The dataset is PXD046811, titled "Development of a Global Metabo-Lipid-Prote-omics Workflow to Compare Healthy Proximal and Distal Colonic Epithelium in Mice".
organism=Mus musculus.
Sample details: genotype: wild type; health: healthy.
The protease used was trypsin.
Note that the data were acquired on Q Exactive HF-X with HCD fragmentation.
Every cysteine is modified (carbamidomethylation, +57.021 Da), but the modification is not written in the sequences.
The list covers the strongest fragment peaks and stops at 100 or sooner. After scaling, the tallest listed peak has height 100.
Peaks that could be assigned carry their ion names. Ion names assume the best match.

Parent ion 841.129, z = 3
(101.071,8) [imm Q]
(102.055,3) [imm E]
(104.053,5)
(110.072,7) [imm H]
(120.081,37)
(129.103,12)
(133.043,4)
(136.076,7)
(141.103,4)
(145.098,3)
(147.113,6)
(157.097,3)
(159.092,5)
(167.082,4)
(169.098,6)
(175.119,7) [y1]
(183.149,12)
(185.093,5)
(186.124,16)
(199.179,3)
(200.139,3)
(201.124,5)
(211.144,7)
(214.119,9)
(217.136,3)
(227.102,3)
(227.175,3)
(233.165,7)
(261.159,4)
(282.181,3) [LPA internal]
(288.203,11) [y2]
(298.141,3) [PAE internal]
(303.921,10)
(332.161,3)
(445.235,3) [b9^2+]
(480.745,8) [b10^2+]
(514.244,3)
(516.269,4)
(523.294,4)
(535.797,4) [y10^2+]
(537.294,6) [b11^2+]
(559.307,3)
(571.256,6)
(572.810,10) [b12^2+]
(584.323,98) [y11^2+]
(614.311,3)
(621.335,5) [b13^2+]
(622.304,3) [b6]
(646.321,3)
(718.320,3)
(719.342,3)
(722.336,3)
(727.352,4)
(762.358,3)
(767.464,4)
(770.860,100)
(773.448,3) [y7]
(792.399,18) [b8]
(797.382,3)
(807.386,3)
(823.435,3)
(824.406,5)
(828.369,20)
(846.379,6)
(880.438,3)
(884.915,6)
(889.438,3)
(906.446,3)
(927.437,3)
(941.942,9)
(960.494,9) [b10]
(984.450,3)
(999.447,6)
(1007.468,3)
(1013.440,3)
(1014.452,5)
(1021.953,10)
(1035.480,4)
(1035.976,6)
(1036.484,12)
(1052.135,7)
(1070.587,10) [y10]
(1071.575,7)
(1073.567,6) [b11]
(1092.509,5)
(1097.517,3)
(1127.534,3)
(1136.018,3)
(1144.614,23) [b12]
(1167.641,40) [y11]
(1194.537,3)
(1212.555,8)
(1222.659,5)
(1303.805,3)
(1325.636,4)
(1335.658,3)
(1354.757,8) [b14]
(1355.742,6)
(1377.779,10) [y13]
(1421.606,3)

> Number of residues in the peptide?
Its length is 25 residues.

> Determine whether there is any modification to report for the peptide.
Negative.

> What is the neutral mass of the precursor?
2520.365 Da, obtained as 3 × (m/z − 1.00728).

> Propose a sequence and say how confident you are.
LGDQHAGLPALAPIPPAEVSGLEIR
Estimated confidence: high
Next best: none

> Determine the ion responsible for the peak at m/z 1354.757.
The signal at m/z 1354.757 is annotated b14: the first 14 residues (LGDQHAGLPALAPI), charge 1+.